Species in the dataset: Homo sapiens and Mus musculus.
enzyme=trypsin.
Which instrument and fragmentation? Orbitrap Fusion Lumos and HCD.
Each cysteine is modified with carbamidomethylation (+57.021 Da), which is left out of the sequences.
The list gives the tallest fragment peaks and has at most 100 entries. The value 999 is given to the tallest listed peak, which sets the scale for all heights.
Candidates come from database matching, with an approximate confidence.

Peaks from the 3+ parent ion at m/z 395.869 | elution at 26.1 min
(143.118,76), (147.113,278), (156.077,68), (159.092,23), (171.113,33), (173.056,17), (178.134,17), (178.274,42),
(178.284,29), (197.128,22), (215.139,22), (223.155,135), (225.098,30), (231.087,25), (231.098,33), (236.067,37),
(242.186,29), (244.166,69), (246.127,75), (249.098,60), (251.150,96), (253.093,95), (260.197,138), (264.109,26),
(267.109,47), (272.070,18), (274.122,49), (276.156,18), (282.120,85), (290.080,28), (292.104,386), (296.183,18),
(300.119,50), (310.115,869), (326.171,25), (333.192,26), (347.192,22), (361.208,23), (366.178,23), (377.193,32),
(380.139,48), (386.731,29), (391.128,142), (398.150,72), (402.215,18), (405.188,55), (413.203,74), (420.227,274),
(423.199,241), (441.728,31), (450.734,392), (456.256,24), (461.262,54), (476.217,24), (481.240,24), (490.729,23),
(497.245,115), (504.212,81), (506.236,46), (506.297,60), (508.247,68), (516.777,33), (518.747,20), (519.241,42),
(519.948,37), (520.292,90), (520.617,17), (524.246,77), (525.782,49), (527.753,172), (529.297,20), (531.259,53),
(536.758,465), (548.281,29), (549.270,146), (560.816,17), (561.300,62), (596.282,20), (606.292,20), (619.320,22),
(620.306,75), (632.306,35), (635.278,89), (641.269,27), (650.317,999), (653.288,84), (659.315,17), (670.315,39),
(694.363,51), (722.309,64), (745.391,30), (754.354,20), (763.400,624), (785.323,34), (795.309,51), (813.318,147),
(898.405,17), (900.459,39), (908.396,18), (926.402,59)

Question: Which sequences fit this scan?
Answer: {"IGDHITECLK": "99%"}

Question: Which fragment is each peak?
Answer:
143.118 a2
147.113 y1
171.113 b2
173.056 int(GD)
197.128 int(IT-H2O)
215.139 int(IT)
223.155 int(HI-CO)
225.098 int(DH-CO)
231.098 int(TE)
242.186 y2-H2O
246.127 int(CL-CO)
251.150 int(HI)
253.093 int(DH)
260.197 y2
272.070 int(EC-H2O)
274.122 int(CL)
290.080 int(EC)
310.115 int(GDH)
366.178 int(DHI)
391.128 int(TEC)
402.215 y3-H2O
405.188 b4-H2O
420.227 y3
423.199 b4
441.728 y7-H2O++
450.734 y7++
481.240 int(HITE)
504.212 int(ITEC)
508.247 y8++
527.753 y9-H2O++
531.259 y4-H2O
536.758 y9++
549.270 y4
619.320 b6-H2O
632.306 y5-H2O
650.317 y5
745.391 y6-H2O
763.400 y6
898.405 a8
900.459 y7
908.396 b8-H2O
926.402 b8

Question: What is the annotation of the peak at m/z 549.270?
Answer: m/z 549.270 is y4: the last 4 residues (ECLK), charge 1+.

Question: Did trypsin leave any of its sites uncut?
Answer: None present.

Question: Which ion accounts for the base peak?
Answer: The m/z 650.317 peak is y5, meaning the last 5 residues (TECLK), charge 1+.